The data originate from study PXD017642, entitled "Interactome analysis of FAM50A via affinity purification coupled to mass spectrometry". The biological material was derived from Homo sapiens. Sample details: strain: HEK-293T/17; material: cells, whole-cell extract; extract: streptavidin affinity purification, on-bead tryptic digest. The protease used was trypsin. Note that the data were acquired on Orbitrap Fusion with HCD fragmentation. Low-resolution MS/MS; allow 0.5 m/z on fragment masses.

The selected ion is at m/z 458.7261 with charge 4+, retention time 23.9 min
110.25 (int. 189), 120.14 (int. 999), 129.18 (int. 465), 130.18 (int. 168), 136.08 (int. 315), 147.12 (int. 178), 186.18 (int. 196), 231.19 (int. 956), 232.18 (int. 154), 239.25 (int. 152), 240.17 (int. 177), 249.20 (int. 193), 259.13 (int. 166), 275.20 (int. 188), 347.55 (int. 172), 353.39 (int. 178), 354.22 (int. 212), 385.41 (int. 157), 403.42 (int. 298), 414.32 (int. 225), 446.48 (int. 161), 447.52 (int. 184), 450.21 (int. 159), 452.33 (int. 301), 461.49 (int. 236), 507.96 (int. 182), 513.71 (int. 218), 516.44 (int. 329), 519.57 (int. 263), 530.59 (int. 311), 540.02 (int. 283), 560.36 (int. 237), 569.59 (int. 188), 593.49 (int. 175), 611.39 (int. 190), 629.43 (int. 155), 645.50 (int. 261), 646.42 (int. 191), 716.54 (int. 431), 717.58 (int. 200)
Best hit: EFTDHQETQAELQKK, probability 0.99
Mods: none; Formula: C78H122N22O29; Monoisotopic mass: 1830.8748 Da; Precursor mass error: +0.3 ppm; Intensity explained: 36%; Cleavages seen: 6 of 14; Protein: Protein diaphanous homolog 3 (DIAPH3, Q9NSV4); Organism: Homo sapiens; Observed mass: 1830.875 Da
Peaks accounted for: 147.12 -> y1 +K, 275.20 -> y2 +K, 403.42 -> y3 +Q, 516.44 -> y4 +L, 645.50 -> y5 +E, 716.54 -> y6 +A, 129.18 -> y1-H2O, 249.20 -> a2, 110.25 -> imm(H), 120.14 -> imm(F), 717.58 -> y6 M+1